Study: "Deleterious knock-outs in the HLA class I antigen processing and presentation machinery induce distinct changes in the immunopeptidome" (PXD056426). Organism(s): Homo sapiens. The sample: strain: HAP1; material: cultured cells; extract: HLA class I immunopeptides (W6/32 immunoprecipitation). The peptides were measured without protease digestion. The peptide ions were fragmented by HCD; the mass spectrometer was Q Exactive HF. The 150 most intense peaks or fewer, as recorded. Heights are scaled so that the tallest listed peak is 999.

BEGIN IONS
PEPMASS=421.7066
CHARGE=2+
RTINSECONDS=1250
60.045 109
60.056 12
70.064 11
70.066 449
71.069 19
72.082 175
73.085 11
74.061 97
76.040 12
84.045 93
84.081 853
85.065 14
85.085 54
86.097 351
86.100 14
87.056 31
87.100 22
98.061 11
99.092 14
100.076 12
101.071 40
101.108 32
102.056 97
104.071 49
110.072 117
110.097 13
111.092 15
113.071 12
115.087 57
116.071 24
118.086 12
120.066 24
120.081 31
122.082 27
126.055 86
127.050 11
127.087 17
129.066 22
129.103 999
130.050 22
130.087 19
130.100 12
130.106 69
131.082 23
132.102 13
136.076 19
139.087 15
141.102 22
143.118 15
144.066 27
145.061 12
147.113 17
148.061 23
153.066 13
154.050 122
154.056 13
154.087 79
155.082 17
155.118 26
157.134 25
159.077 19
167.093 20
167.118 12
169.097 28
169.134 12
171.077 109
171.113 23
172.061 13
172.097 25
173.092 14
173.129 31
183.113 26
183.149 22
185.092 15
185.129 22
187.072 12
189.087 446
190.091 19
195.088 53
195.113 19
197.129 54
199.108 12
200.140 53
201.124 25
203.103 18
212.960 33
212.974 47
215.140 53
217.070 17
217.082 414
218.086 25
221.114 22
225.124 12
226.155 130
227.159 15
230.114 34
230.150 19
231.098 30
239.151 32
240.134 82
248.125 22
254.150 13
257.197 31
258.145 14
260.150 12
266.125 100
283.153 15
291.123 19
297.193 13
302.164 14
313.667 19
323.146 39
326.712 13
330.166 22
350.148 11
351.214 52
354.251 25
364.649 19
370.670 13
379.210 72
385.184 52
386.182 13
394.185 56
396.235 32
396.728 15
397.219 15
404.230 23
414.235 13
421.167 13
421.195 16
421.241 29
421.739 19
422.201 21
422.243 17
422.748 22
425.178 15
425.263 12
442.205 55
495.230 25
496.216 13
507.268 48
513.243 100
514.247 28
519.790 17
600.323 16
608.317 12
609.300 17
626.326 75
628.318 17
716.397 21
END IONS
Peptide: SELAGHQT, 99%
Mods: none
Calculated mass: 841.3930 Da
Precursor mass error: +6.7 ppm
Intensity explained: 33%
Bonds covered: 6 of 7
Observed mass: 841.399 Da
Residues the ladder does not order: S1-E2
Fragment ions: 189.087 a(2), 217.082 b(2), 86.097 Imm-L/I, 110.072 Imm-H, 60.045 a(1), 513.243 y(5), 266.125 internal AGH, 74.061 Imm-T, 102.056 y(1)-H2O, 84.045 Imm-E-H2O, 626.326 y(6), 379.210 internal LAGH, 394.185 internal AGHQ, 442.205 y(4), 385.184 y(3), 101.071 Imm-Q, 323.146 internal GHQ, 230.114 y(2)-H2O, 231.098 y(2)-NH3, 514.247 y(5) iso1, 218.086 b(2) iso1, 495.230 y(5)-H2O, 120.066 y(1), 330.166 b(3), 248.125 y(2), 87.100 Imm-L/I iso1, 190.091 a(2) iso1, 313.667 y(6)(2+), 609.300 y(6)-NH3, 425.178 y(4)-NH3, 496.216 y(5)-NH3, 608.317 y(6)-H2O